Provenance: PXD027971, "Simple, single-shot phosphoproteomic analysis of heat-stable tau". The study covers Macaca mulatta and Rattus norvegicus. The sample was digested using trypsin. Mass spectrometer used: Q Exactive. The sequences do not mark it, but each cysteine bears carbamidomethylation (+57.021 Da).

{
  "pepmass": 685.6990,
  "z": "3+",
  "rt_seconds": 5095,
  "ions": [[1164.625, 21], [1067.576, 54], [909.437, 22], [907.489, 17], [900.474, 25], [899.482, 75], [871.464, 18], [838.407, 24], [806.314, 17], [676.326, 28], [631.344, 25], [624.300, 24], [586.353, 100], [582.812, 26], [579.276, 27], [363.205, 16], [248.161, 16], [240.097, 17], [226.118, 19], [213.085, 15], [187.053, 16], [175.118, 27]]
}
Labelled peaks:
ion	m/z
internal DP	213.09
internal PQ	226.12
y2	248.16
internal PPPA	363.21
internal PPAPTD	579.28
y11(2+)	582.81
y5	586.35
y12(2+)	631.34
y8	899.48
y10	1067.58
y11	1164.63
Likeliest peptide: GTSPVGPPTPPPAPTDPQLTK (prob. 0.90)
Molecular formula: C92H147N23O30 | Error: +3.3 ppm | Backbone bonds with an ion: 6 of 20 | Precursor neutral mass: 2054.075 Da | Residues the ladder does not order: G1-T9, P12-A13, P14-D16, P17-L19, T20-K21